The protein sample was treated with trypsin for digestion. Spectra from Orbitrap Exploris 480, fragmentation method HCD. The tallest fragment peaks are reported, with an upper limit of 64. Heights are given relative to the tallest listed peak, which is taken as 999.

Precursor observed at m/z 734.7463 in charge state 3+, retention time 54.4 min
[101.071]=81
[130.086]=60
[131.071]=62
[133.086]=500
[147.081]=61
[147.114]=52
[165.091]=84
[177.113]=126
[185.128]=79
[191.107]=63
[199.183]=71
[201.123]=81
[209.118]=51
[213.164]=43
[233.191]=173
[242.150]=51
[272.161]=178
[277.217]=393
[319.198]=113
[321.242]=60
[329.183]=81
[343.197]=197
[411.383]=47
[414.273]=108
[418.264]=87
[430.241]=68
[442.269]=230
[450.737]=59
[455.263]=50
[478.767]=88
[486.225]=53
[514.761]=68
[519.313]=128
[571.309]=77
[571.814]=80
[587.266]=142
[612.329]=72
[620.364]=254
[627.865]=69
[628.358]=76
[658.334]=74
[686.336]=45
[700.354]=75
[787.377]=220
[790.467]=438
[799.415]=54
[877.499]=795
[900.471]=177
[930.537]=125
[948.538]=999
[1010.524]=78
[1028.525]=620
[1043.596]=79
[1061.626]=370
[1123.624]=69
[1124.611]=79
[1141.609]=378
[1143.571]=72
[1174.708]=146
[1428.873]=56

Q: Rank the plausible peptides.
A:
- TGIAVTDELQIIASGLTTVATK	99%

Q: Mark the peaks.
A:
ion	m/z
y1	147.114
y3	319.198
y4	418.264
y5	519.313
y6	620.364
y8	790.467
y9	877.499
y10	948.538
y11	1061.626
y12	1174.708
y18++	930.537
b3	272.161
b4	343.197
b5	442.269
b7	658.334
b8	787.377
b9	900.471
b10	1028.525
b11	1141.609
y1-NH3	130.086
y4-NH3++	201.123
y9-H2O++	430.241
y11-H2O	1043.596
b10-H2O	1010.524
a5	414.273
IA internal	185.128
LQ internal	242.150
IASG internal	329.183
immonium Q	101.071

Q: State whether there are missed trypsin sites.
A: No, none.

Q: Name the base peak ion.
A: You are looking at y10 at m/z 948.538, which corresponds to the last 10 residues (ASGLTTVATK), charge 1+.

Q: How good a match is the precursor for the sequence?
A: +0.7 ppm, based on a calculated m/z of 734.7458.